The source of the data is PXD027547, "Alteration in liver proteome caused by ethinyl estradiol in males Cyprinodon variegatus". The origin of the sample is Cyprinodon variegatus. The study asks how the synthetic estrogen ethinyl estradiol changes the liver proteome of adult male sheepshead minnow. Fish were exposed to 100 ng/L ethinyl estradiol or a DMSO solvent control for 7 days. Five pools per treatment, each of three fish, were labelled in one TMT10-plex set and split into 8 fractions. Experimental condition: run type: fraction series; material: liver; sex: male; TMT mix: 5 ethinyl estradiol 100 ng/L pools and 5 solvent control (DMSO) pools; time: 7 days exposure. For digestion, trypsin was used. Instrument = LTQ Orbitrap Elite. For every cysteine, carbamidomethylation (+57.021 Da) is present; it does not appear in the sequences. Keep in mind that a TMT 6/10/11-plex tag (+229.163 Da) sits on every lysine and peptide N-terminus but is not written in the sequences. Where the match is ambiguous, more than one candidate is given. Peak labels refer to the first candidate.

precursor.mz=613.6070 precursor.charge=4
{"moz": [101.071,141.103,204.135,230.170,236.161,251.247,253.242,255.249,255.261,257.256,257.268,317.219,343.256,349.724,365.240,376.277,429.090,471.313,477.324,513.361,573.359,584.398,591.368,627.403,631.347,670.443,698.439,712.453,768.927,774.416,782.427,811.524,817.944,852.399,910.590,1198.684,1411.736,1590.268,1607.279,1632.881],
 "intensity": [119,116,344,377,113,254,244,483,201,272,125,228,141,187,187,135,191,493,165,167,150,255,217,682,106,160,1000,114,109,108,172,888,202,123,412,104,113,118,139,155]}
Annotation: 343.256 = b1 +L; 513.361 = b3 +LG; 627.403 = b4 +N; 698.439 = b5 +A; 811.524 = b6 +L; 910.590 = b7 +V; 670.443 = a5; 230.170 = whole tag
Peptide call: LLGNALVALSDLRLNLM(+15.99)SPVP (confidence 45%); LLGNALVALSDLRLNLMSP(+15.99)VP (confidence 15%); LLGNALVALSDLRLNLMSPVP(+15.99) (confidence 15%)
Precursor neutral mass: 2450.399 Da